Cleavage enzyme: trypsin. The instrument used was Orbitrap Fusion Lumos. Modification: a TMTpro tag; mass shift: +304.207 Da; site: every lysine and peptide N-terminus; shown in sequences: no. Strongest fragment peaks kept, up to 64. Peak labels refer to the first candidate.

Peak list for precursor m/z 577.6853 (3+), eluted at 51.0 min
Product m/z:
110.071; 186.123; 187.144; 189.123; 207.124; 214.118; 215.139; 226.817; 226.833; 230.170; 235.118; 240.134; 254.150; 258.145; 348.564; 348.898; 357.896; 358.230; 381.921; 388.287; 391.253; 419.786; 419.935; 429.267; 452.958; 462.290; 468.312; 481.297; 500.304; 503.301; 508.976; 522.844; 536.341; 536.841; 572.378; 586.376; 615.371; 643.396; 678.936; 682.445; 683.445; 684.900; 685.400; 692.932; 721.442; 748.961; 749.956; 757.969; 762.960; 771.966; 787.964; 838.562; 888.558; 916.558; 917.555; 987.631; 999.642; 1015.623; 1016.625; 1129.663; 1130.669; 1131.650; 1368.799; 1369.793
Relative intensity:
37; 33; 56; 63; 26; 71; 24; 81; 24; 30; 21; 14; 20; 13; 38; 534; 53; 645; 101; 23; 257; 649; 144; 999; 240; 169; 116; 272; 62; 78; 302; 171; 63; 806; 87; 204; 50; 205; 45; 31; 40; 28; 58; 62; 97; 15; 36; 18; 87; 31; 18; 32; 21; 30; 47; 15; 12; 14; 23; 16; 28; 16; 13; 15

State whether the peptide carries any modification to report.
None to report.

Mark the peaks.
imm(H) (110.071) | y2 (189.123) | internal VGT-H2O (240.134) | internal VGT (258.145) | b2 2+ (419.786) | b3 2+ (468.312) | b4 2+ (536.841) | b5 2+ (586.376) | b6 2+ (643.396) | b7 2+ (692.932) | b8 2+ (721.442) | b9-H2O 2+ (762.960) | b9 2+ (771.966) | b2 (838.562)

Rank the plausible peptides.
TKPHVNVGTIG, almost certain, 99%